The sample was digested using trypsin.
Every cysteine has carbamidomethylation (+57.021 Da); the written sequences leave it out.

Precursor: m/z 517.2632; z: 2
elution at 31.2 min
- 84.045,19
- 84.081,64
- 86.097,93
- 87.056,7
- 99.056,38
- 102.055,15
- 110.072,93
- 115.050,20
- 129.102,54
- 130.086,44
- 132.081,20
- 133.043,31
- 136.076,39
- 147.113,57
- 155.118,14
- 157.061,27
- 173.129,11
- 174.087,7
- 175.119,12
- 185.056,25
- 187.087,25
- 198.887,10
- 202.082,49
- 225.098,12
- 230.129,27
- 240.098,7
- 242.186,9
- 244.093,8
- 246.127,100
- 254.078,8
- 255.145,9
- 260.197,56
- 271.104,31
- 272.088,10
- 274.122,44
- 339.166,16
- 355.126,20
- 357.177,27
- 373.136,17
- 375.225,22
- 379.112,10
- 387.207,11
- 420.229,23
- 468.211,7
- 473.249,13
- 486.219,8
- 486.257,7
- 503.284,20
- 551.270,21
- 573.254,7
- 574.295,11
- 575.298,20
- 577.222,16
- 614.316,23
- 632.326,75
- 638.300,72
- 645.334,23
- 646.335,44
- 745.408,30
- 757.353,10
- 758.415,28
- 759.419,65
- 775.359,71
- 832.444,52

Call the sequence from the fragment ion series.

The precursor m/z of 517.2632 at charge 2+ translates to a neutral mass of 1032.512 Da.

The y-ion series, read from the C-terminus, with a start of 19.018 (water plus a proton):
y1 147.113: +128.095 = K
y2 260.197: +113.084 = L/I
y3 375.225: +115.028 = D
y4 503.284: +128.059 = Q
y5 632.326: +129.042 = E
y6 745.408: +113.082 = L/I
y7 832.444: +87.036 = S
Last y -> MH+ (whole peptide): 201.08 = maybe N + S; order not shown

Reading, N- to C-terminus: <gap 201.08>SLEQDLK (unresolved stretches are given as masses). Leu and Ile weigh the same, so both are written L.

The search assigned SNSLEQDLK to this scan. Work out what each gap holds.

SN weighs 201.075, for the gap of 201.08.
Its calculated mass is 1032.509 Da, and the precursor gives 1032.512.

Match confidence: high
Fragment annotation:
* 147.113 = y1
* 260.197 = y2
* 375.225 = y3
* 503.284 = y4
* 632.326 = y5
* 745.408 = y6
* 832.444 = y7
* 202.082 = b2
* 129.102 = y1-H2O
* 130.086 = y1-NH3
* 242.186 = y2-H2O
* 486.257 = y4-NH3
* 614.316 = y5-H2O
* 185.056 = b2-NH3
* 271.104 = b3-H2O
* 272.088 = b3-NH3
* 174.087 = a2
* 355.126 = internal-EQD-H2O
* 357.177 = internal-QDL
* 373.136 = internal-EQD
* 486.219 = internal-LEQD
* 84.045 = immonium E-H2O
* 84.081 = immonium K-NH3
* 86.097 = immonium L/I
* 87.056 = immonium N
* 102.055 = immonium E
Probable co-eluting peptide: CLLATGGSPR, charge 2, m/z 516.27; its peaks: y1 175.119, b2 274.122, b3 387.207, y5 473.249, y6 574.295, y7 645.334, y8 758.415